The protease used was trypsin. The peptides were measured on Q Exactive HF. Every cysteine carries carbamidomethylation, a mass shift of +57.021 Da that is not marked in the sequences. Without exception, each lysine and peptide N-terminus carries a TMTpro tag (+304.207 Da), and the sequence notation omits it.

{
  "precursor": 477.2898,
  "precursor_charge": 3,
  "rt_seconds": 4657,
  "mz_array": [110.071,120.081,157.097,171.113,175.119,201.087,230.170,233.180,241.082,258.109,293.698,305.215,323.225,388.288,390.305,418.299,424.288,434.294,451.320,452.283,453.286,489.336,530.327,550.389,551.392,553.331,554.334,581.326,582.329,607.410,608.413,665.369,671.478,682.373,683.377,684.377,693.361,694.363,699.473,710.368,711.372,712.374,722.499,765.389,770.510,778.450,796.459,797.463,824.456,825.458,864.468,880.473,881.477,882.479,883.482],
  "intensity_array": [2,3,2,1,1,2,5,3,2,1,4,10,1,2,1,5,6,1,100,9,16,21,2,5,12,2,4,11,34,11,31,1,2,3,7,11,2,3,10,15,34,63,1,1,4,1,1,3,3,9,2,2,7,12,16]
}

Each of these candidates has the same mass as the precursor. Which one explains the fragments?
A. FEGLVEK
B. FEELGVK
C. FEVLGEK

Choice B (FEELGVK). Matched ions (b and y): 3 for A, 7 for B and 3 for C.

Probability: 99%
Ion assignments:
m/z 451.320: y1
m/z 550.389: y2
m/z 607.410: y3
m/z 452.283: b1
m/z 581.326: b2
m/z 710.368: b3
m/z 880.473: b5
m/z 434.294: y1-NH3
m/z 424.288: a1
m/z 553.331: a2
m/z 682.373: a3
m/z 120.081: imm. F
m/z 305.215: whole tag